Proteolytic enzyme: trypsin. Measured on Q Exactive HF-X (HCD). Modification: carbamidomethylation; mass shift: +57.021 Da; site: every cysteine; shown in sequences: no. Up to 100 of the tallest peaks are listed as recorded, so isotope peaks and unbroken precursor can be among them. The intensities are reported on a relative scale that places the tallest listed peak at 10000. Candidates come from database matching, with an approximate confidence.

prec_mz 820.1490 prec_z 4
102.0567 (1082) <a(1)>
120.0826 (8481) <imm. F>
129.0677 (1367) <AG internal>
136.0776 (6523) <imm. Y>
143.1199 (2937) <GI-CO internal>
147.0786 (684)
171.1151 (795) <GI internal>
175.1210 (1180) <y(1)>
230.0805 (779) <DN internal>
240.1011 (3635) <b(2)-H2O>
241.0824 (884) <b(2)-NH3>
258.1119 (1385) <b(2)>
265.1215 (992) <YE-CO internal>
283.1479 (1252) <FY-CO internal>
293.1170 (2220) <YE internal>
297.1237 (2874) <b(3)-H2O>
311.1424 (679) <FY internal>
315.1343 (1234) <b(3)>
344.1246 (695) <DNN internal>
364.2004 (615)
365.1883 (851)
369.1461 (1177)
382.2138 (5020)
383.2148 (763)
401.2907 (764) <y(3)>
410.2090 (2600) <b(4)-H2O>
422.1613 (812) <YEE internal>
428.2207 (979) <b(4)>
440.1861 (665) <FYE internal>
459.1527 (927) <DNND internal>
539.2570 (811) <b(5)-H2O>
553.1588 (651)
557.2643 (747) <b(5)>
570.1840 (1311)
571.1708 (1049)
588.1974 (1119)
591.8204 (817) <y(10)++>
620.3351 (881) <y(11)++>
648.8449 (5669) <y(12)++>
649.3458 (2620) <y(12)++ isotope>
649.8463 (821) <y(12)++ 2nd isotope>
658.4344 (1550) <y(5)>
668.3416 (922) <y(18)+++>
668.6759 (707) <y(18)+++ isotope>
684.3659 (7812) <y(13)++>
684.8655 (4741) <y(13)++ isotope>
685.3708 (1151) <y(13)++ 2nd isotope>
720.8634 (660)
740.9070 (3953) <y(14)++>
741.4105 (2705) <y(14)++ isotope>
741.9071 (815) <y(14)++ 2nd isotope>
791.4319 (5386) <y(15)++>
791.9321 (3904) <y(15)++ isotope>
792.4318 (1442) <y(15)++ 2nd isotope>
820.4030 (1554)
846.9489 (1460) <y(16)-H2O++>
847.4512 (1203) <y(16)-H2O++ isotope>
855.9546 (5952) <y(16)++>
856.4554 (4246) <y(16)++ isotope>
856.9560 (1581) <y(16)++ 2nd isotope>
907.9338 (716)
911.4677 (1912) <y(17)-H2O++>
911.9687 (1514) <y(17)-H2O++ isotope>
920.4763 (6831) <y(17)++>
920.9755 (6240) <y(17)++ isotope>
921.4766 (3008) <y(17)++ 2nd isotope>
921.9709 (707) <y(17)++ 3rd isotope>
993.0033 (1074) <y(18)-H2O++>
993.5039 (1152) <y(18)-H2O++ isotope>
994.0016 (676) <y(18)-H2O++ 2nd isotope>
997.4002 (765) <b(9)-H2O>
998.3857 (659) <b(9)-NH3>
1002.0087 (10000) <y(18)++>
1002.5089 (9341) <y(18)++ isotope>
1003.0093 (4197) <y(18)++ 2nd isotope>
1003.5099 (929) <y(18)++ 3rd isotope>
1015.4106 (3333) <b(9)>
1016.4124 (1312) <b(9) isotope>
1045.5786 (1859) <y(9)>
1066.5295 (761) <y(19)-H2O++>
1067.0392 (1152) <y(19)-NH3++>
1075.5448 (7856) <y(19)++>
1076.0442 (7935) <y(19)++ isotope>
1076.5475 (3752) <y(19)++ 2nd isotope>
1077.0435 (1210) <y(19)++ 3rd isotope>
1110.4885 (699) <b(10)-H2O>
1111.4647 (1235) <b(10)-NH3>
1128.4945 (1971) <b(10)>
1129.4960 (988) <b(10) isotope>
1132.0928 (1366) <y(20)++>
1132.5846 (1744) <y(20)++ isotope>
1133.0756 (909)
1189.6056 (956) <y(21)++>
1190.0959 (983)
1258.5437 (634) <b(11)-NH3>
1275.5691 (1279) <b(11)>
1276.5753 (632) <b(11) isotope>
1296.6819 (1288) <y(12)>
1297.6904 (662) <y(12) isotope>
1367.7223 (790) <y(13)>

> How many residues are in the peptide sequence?
Peptide length = 29 residues.

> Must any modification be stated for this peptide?
The answer is no.

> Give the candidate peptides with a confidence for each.
EQGIEDNNDLFYEETLAGGHGTNDKELLR 99%

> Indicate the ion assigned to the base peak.
The ion at m/z 1002.0087 is y(18)++, corresponding to the last 18 residues (YEETLAGGHGTNDKELLR), charge 2+.